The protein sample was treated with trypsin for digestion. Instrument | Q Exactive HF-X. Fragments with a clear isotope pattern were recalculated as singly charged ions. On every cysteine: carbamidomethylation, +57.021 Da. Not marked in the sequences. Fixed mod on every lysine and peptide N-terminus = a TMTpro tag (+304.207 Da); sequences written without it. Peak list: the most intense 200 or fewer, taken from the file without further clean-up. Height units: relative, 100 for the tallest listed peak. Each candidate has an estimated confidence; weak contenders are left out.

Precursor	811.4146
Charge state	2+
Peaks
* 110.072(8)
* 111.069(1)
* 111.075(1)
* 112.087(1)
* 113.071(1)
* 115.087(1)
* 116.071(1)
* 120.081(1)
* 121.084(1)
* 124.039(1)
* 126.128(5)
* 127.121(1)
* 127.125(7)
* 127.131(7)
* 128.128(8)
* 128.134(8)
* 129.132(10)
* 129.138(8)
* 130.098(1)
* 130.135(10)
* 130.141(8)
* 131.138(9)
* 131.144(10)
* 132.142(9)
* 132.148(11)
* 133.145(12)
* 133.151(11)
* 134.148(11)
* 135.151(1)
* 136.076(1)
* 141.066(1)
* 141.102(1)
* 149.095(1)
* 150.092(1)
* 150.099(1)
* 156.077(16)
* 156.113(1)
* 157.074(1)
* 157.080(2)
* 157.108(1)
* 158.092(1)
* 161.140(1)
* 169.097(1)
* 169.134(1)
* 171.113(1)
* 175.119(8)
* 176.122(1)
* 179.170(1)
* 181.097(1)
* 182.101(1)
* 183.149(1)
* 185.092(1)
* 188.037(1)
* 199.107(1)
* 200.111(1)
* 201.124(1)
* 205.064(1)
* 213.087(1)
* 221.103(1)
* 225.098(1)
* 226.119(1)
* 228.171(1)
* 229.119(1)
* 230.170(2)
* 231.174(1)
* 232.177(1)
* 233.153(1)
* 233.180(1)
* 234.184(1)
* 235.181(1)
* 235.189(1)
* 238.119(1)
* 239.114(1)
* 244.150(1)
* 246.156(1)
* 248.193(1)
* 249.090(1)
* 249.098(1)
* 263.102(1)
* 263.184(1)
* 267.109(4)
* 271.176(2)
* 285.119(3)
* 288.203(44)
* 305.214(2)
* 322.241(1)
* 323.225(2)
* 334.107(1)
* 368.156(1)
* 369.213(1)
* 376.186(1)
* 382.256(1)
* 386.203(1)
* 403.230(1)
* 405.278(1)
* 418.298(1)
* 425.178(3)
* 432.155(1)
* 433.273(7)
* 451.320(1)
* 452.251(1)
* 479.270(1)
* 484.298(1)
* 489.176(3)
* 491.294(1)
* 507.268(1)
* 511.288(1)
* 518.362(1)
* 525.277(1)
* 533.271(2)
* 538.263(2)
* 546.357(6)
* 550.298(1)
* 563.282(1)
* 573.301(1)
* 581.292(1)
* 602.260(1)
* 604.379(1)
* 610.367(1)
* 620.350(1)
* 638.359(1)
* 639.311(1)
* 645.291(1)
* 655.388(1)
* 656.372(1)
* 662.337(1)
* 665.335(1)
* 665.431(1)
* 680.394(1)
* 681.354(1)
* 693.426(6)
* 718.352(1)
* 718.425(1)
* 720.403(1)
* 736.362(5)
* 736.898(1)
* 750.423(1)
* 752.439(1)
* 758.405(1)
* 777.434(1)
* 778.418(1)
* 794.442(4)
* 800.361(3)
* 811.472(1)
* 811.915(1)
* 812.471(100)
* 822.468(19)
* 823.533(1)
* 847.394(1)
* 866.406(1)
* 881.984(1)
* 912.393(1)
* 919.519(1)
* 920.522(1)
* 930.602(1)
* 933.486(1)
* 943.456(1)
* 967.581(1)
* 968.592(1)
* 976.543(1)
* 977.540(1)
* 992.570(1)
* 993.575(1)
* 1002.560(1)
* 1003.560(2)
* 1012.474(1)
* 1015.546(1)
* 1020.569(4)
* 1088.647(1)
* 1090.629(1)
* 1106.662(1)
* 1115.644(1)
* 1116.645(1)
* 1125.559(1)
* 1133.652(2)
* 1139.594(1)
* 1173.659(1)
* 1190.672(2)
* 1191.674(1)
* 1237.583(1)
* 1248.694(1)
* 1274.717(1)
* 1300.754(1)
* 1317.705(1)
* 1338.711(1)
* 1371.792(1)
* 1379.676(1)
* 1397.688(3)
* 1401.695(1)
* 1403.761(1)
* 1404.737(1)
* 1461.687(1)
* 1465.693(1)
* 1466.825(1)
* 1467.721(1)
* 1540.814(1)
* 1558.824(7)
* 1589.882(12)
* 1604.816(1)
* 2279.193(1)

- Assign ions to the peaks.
  156.077: y(1), 285.119: y(2), 432.155: y(3), 489.176: y(4), 602.260: y(5), 800.361: y(7), 433.273: b(1), 546.357: b(2), 693.426: b(3), 822.468: b(4), 919.519: b(5), 1020.569: b(6), 1133.652: b(7), 1190.672: b(8), 267.109: y(2)-H2O, 368.156: y(3)-CH4SO, 425.178: y(4)-CH4SO, 538.263: y(5)-CH4SO, 639.311: y(6)-CH4SO, 736.362: y(7)-CH4SO, 1012.474: y(9)-CH4SO, 1125.559: y(10)-CH4SO, 1002.560: b(6)-H2O, 1115.644: b(7)-H2O, 405.278: a(1), 518.362: a(2), 665.431: a(3), 992.570: a(6), 334.107: internal-GM[Oxidation]E, 369.213: internal-PTLG, 645.291: internal-PTLGM[Oxidation]E, 110.072: imm H, 120.081: imm F, 305.214: whole tag, 126.128: reporter ion, 127.121: reporter ion, 127.125: reporter ion, 127.131: reporter ion, 128.128: reporter ion, 128.134: reporter ion, 129.132: reporter ion, 129.138: reporter ion, 130.135: reporter ion, 130.141: reporter ion, 131.138: reporter ion, 131.144: reporter ion, 132.142: reporter ion, 132.148: reporter ion, 133.145: reporter ion, 133.151: reporter ion, 134.148: reporter ion, 135.151: reporter ion, 111.075: imm H iso1, 121.084: imm F iso1, 157.080: y(1) iso1, 1116.645: b(7)-H2O iso1, 1191.674: b(8) iso1

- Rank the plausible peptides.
  QIFEPTLGM[Oxidation]EH 99%

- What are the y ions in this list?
  y1, y2, y3, y4, y5 and y7.

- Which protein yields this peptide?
  Calponin (CNN1, A0A9F2NI02), residues 227 to 237.